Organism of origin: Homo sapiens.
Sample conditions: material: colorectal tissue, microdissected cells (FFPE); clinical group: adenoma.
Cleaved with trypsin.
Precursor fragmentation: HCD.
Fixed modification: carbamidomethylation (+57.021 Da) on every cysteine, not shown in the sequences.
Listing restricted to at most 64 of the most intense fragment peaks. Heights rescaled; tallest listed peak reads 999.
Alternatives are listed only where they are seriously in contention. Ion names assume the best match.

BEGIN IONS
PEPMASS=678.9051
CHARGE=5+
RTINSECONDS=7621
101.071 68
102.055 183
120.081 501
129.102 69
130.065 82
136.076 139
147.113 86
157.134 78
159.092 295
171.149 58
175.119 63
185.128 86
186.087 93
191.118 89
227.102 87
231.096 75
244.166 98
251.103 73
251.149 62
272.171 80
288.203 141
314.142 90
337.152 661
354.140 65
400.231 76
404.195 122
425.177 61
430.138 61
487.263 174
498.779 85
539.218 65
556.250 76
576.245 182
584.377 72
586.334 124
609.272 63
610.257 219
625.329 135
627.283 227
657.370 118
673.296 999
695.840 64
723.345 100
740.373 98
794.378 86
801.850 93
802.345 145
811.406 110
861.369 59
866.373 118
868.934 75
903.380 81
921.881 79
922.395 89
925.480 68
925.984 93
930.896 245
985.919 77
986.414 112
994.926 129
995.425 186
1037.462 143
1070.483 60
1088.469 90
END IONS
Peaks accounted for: 147.113 -> y(1)+, 244.166 -> y(2)+, 404.195 -> y(3)+, 576.245 -> y(5)+, 673.296 -> y(6)+, 337.152 -> y(6)++, 802.345 -> y(7)+, 903.380 -> y(8)+, 801.850 -> y(15)++, 866.373 -> y(16)++, 930.896 -> y(17)++, 994.926 -> y(18)++, 556.250 -> b(7)+, 627.283 -> b(8)+, 740.373 -> b(9)+, 811.406 -> b(10)+, 129.102 -> y(1)-H2O+, 921.881 -> y(17)-H2O++, 985.919 -> y(18)-H2O++, 986.414 -> y(18)-NH3++, 354.140 -> b(5)-NH3+, 425.177 -> b(6)-NH3+, 539.218 -> b(7)-NH3+, 609.272 -> b(8)-H2O+, 610.257 -> b(8)-NH3+, 723.345 -> b(9)-NH3+, 794.378 -> b(10)-NH3+, 157.134 -> int. AL-CO, 185.128 -> int. AL, 186.087 -> int. GQ, 227.102 -> int. EP, 231.096 -> int. ET, 430.138 -> int. PGDC, 101.071 -> Imm-Q, 102.055 -> Imm-E, 120.081 -> Imm-F, 159.092 -> Imm-W, 995.425 -> y(18)++ iso1
Best candidate: GGGQAANALAFGNSWQEETRPGCGATEPGDCPK
Match confidence: very likely
Precursor mass error: +3.0 ppm
Explained intensity: 72%
Bonds covered: 15 of 32
Protein's organism: Homo sapiens
Precursor neutral mass: 3389.489 Da
Stretches of unproven order: G1-N7, F11-W15, T19-A25, G29-D30